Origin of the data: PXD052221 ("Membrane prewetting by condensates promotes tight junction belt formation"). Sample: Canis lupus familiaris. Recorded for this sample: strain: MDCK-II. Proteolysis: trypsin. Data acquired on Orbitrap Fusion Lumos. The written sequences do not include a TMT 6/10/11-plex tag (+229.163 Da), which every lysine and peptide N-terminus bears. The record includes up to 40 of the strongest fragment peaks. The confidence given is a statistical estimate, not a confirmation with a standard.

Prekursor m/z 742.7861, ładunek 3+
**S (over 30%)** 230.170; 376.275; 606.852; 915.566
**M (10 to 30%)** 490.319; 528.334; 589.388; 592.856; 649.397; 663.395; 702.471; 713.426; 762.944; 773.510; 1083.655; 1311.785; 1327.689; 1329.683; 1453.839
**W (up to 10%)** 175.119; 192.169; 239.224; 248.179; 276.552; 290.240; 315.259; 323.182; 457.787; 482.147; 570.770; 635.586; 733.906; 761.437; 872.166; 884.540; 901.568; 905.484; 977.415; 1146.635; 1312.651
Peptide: NVKDPAEIQALVNK
Estimated probability: 99%
Formula: C91[13C]12H175N22[15N]3O28
Theoretical neutral mass: 2225.3352 Da
Explained intensity: 66%
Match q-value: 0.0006
Observed mass: 2225.336 Da
Peak labels: 230.170 [whole tag], 376.275 [y1], 490.319 [y2], 589.388 [y3], 606.852 [b7++], 663.395 [b8++], 702.471 [y4], 762.944 [b10++], 773.510 [y5], 884.540 [y6-NH3], 901.568 [y6], 915.566 [b4], 1083.655 [b6], 1311.785 [y10], 1453.839 [b9]